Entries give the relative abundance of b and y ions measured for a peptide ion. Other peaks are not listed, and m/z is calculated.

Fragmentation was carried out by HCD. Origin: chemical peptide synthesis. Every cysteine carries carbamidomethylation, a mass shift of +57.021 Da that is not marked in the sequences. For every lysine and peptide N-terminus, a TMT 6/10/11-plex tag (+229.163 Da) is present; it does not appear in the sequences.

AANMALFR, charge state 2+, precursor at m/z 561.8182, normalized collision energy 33
175.119 100 y1
301.207 27 b1
322.187 8 y2
372.244 13 b2
435.271 4 y3
486.287 30 b3
506.309 6 y4
617.328 34 b4
637.349 5 y5
688.365 59 b5
751.392 7 y6
801.449 44 b6
822.429 15 y7
948.517 13 b7

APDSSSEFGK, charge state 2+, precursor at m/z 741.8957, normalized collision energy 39
301.207 100 b1
376.276 20 y1
398.260 3 b2
433.297 36 y2
513.287 44 b3
580.366 33 y3
591.796 3 y9++
600.319 6 b4
687.351 4 b5
709.408 8 y4
774.383 4 b6
796.440 10 y5
883.472 8 y6
903.426 9 b7
970.504 25 y7
1050.494 5 b8
1085.531 6 y8
1107.516 2 b9
1182.584 36 y9

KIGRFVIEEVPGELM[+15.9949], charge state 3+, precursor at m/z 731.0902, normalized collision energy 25
166.053 36 y1
279.137 29 y2
562.254 53 y5
580.389 1 b6++
636.931 3 b7++
661.323 2 y6
701.453 4 b8++
765.974 35 b9++
815.508 100 b10++
892.545 6 b12++
957.067 43 b13++
1013.609 24 b14++

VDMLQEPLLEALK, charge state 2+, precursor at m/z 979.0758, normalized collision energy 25
329.239 25 b1
376.276 42 y1
444.266 60 b2
489.360 17 y2
560.397 35 y3
575.306 22 b3
688.390 39 b4
689.440 20 y4
802.524 11 y5
816.449 36 b5
915.608 3 y6
945.491 100 b6
1012.660 93 y7
1042.544 2 b7
1141.703 26 y8
1155.628 11 b8
1268.712 11 b9
1269.762 27 y9
1382.846 12 y10
1397.755 18 b10
1468.792 10 b11
1513.886 25 y11
1581.876 14 b12
1628.913 14 y12

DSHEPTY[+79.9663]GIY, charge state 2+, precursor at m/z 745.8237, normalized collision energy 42
182.081 7 y1
295.165 3 y2
345.197 27 b1
398.195 48 b5++
432.229 33 b2
448.719 17 b6++
569.288 79 b3
570.234 5 b7++
598.745 11 b8++
698.331 100 b4
793.317 2 y6
795.383 2 b5
896.431 3 b6